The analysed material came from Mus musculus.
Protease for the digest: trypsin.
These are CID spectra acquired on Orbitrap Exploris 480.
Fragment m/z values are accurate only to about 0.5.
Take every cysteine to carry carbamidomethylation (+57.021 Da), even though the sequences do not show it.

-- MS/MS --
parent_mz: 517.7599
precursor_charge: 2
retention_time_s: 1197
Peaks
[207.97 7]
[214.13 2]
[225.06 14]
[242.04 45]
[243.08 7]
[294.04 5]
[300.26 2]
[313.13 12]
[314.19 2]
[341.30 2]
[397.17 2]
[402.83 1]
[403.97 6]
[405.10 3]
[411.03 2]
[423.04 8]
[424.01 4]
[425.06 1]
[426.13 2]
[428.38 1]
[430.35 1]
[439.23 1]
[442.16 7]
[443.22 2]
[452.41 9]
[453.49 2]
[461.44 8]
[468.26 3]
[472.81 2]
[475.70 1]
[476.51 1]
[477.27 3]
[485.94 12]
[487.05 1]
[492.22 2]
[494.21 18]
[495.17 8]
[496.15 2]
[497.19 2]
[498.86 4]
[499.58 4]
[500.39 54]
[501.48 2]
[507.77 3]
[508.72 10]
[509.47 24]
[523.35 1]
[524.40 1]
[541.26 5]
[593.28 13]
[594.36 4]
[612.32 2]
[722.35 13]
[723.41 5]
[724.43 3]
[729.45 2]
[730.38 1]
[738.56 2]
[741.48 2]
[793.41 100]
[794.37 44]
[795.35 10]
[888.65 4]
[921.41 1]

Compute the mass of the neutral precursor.
The value is 1033.505 Da, the product of (m/z − 1.00728) and 2.

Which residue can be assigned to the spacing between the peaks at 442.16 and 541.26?
Delta = 99.10; match: valine (V) (residue mass 99.07).

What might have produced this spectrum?
1. LQAEVAEM(+15.99)K [very high]

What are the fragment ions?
{"225.06": "b2-NH3", "242.04": "b2", "294.04": "y2", "313.13": "b3", "397.17": "y7^2", "423.04": "y3", "442.16": "b4", "443.22": "b4 isotope", "452.41": "y8-H2O^2", "461.44": "y8^2", "494.21": "y4", "495.17": "y4 isotope", "508.72": "p-H2O^2", "509.47": "p-NH3^2", "541.26": "b5", "593.28": "y5", "612.32": "b6", "722.35": "y6", "793.41": "y7", "794.37": "y7 isotope"}

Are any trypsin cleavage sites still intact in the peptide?
Zero missed sites.